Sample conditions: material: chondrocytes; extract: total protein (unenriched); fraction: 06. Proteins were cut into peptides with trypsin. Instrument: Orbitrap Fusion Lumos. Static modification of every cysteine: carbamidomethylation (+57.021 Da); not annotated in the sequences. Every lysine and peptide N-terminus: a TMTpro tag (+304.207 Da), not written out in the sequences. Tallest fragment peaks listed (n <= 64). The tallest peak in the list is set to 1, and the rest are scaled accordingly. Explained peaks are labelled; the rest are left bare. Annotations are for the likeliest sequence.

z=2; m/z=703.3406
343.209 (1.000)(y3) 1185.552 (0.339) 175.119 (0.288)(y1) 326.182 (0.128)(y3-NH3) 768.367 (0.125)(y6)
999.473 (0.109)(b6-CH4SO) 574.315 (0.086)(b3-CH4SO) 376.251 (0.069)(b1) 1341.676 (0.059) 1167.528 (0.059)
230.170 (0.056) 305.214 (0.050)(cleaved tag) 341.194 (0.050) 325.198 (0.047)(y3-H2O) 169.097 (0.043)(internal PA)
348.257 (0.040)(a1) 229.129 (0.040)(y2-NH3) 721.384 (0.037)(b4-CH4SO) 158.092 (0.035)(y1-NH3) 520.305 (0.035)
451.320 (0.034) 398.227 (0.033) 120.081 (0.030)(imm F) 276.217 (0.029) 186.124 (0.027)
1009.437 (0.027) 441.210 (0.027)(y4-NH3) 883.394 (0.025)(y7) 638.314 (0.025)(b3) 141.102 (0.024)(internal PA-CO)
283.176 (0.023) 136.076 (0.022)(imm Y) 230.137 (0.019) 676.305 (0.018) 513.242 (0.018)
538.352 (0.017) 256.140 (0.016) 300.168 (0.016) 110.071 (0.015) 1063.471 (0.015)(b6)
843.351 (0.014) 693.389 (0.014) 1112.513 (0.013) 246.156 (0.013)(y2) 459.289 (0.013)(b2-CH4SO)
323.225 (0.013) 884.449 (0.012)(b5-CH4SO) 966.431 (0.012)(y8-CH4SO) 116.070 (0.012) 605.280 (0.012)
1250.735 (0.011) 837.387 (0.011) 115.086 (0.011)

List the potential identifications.
AM[Oxidation]DFYDPAR (99%)

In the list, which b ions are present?
b1, b3 and b6.